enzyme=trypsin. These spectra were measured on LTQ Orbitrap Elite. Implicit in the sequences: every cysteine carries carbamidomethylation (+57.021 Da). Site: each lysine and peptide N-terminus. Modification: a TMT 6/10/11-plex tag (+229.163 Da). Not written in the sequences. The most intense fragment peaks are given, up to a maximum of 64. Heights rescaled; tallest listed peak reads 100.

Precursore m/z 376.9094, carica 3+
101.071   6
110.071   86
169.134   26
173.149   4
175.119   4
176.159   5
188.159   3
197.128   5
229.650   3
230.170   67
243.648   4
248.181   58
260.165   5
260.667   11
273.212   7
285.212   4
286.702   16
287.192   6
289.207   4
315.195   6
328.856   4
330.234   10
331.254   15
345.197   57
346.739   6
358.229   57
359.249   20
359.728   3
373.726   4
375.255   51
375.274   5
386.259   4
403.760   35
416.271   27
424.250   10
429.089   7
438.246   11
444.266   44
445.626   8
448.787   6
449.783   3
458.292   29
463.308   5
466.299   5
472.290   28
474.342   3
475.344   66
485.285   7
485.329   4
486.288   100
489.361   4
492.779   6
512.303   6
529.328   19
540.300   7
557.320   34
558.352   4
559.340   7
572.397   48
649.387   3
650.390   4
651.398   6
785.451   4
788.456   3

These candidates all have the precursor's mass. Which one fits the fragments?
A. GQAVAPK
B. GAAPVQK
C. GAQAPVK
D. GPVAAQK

GAQAPVK (C). Matched ions (b and y): 2 for A, 2 for B, 7 for C and 1 for D.

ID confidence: strong, 95%
Fragment annotation:
101.071	Q immonium
230.170	intact tag
286.702	y3++
287.192	b1+
330.234	a2+
358.229	b2+
359.249	y1-NH3+
458.292	a3+
475.344	y2+
486.288	b3+
529.328	a4+
540.300	b4-NH3+
557.320	b4+
572.397	y3+